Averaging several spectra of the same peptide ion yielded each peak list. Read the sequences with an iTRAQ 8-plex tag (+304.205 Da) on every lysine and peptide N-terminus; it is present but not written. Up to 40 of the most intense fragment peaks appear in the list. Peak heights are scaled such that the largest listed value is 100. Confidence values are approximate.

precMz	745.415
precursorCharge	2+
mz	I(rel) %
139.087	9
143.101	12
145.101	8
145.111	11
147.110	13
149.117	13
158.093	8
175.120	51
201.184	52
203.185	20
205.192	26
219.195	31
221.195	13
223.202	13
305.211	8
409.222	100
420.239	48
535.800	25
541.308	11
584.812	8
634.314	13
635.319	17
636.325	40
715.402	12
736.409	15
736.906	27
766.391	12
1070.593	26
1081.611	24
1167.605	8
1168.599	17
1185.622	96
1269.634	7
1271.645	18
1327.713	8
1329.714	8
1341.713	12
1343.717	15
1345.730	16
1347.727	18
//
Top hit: DKNDSFR
Match probability: 98%
Runners-up: none close
Modified residues: only the fixed ones; Chemical formula: C50[13C]14H104N18[15N]2O20; Theoretical neutral mass: 1488.8146 Da; Backbone bonds with an ion: 3 of 6; Taxon: Escherichia coli; Stretches of unproven order: K2-D4, S5-F6
Identified fragments: 409.222 y_3, 175.120 y_1, 420.239 b_1, 736.906 parent-NH3++, 1070.593 y_6, 535.800 y_6++, 1081.611 b_4, 736.409 parent-H2O++, 541.308 b_4++, 305.211 whole tag, 158.093 y_1-NH3

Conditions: Taxon: Escherichia coli. Precursors were fragmented using HCD.